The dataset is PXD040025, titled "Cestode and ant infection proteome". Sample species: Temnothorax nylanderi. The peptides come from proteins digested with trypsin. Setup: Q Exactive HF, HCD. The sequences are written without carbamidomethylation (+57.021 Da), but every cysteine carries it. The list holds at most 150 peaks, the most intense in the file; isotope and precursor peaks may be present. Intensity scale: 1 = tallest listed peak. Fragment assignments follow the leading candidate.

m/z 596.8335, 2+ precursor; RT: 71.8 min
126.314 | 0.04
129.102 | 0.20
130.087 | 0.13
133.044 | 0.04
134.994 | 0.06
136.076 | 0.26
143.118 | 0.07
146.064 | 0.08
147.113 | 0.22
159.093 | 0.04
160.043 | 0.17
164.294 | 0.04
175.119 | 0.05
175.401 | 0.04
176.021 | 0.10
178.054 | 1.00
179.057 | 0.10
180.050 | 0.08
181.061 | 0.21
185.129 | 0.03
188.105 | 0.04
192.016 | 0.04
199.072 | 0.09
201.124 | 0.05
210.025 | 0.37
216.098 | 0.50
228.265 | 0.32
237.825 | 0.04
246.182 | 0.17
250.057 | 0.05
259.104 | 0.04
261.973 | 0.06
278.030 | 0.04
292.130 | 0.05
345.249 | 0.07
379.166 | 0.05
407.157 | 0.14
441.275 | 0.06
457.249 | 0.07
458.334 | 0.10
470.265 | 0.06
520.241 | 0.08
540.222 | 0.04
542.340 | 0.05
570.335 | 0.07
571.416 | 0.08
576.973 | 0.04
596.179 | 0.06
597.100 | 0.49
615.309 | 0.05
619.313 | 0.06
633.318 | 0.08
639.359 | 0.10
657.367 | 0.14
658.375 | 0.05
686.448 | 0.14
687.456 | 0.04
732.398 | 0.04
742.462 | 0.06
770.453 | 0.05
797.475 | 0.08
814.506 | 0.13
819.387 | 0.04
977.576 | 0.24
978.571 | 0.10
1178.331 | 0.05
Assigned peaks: [(147.113, "y1 +K"), (246.182, "y2 +V"), (345.249, "y3 +V"), (458.334, "y4 +L"), (571.416, "y5 +I"), (686.448, "y6 +D"), (814.506, "y7 +Q"), (977.576, "y8 +Y"), (216.098, "b2 +SQ"), (379.166, "b3 +Y"), (129.102, "y1-18"), (130.087, "y1-17"), (797.475, "y7-17"), (199.072, "b2-17"), (188.105, "a2"), (407.157, "internal-YQD"), (441.275, "internal-DILV"), (470.265, "internal-QDIL"), (520.241, "internal-YQDI"), (136.076, "immonium Y"), (687.456, "y6+i")]
Best candidate: SQYQDILVVK, probability 0.99
Elemental formula: C54H89N13O17 | Calculated mass: 1191.6499 Da | Mass error: +2.1 ppm | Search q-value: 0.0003 | Observed mass: 1191.652 Da | Order not fixed by the main ion series: S1-Q2